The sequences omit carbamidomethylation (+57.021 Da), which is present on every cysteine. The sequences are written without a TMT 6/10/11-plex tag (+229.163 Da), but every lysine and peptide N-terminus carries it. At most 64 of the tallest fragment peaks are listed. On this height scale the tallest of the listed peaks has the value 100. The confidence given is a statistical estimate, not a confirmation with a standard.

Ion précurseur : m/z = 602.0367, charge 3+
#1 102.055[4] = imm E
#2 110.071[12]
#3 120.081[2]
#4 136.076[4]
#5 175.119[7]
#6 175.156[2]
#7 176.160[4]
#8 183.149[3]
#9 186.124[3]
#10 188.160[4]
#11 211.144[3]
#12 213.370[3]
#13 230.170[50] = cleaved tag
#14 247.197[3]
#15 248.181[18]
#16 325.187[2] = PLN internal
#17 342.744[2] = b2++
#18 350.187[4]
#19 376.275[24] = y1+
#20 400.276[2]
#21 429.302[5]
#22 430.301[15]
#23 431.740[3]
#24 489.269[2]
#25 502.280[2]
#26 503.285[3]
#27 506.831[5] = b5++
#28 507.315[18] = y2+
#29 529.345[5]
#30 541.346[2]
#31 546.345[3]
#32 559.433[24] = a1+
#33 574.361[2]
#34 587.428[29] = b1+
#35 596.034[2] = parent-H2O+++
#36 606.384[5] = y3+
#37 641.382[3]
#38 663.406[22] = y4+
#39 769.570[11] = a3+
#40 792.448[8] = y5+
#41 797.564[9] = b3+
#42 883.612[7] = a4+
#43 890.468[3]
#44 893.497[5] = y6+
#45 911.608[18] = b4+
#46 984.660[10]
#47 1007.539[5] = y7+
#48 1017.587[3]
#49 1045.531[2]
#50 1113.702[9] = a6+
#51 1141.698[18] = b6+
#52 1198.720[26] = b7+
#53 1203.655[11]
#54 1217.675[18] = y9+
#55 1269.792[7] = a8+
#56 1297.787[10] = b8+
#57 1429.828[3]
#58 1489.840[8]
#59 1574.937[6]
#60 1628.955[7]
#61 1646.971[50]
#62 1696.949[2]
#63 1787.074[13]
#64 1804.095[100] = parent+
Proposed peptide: KPLNTEGVMK (near certain, 99%)
Explained intensity: 65%
Bond coverage: 9 of 9
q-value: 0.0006
Taxon: Homo sapiens
Precursor neutral mass: 1803.088 Da

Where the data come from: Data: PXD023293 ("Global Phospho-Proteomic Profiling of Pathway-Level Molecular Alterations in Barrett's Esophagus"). The material is from Homo sapiens. Experimental condition: material: esophageal biopsy; multiplexed: Barrett's esophagus, paired adjacent normal and non-Barrett's control biopsies. Digest: trypsin. Analysis was carried out on Q Exactive HF-X. The software merged each recognised isotope cluster into one peak at charge 1.